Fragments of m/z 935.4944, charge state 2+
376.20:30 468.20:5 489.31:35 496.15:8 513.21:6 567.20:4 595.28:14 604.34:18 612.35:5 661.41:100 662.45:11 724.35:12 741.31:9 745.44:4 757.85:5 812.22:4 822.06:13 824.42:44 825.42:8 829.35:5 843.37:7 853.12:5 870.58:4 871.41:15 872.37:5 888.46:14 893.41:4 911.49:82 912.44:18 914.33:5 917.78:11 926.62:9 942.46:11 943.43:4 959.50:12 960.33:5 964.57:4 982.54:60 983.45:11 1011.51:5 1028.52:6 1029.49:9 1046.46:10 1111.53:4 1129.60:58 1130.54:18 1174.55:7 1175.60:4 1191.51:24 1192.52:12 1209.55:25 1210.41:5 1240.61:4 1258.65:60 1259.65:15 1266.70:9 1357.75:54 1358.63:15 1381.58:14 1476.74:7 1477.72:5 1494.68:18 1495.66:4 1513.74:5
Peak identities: 376.20 (y1), 489.31 (y2), 496.15 (b5-NH3), 513.21 (b5), 595.28 (b6-NH3), 604.34 (y3), 612.35 (b6), 661.41 (y4), 662.45 (y4 iso1), 724.35 (b7-NH3), 741.31 (b7), 822.06 (y13²⁺), 824.42 (y5), 825.42 (y5 iso1), 871.41 (b8-NH3), 872.37 (b8-NH3 iso1), 888.46 (b8), 893.41 (y6-H2O), 911.49 (y6), 912.44 (y6 iso1), 926.62 (precursor-H2O²⁺), 942.46 (b9-NH3), 943.43 (b9-NH3 iso1), 959.50 (b9), 960.33 (b9 iso1), 964.57 (y7-H2O), 982.54 (y7), 983.45 (y7 iso1), 1028.52 (b10-H2O), 1029.49 (b10-NH3), 1046.46 (b10), 1111.53 (y8-H2O), 1129.60 (y8), 1130.54 (y8 iso1), 1191.51 (b11-H2O), 1209.55 (b11), 1210.41 (b11 iso1), 1240.61 (y9-H2O), 1258.65 (y9), 1259.65 (y9 iso1), 1266.70 (b12), 1357.75 (y10), 1358.63 (y10 iso1), 1381.58 (b13), 1476.74 (b14-H2O), 1494.68 (b14), 1495.66 (b14 iso1), 1513.74 (y12)
Best match: LNEGVVEFASYGDLK(+229.16)
Confidence in the match: very strong
Modifications: a TMT 6/10/11-plex tag on K15 | Chemical formula: C82[13C]4H133N18[15N]O27 | Matched intensity: 91% | From protein: Serine/arginine-rich splicing factor 5 (SRSF5, Q13243) | Residues: 144-158 | Protein's organism: Homo sapiens | Neutral mass: 1868.974 Da

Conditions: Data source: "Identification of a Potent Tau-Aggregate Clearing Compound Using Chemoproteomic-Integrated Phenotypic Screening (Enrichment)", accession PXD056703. Biological source: Homo sapiens. The sample: strain: SH-SY5Y; material: cell lysate; extract: streptavidin enrichment of probe-labelled proteins. Proteins were digested with trypsin. The fragmentation method was CID, and the measurements were made on Orbitrap Fusion Lumos. Fragment tolerance: 0.5 m/z.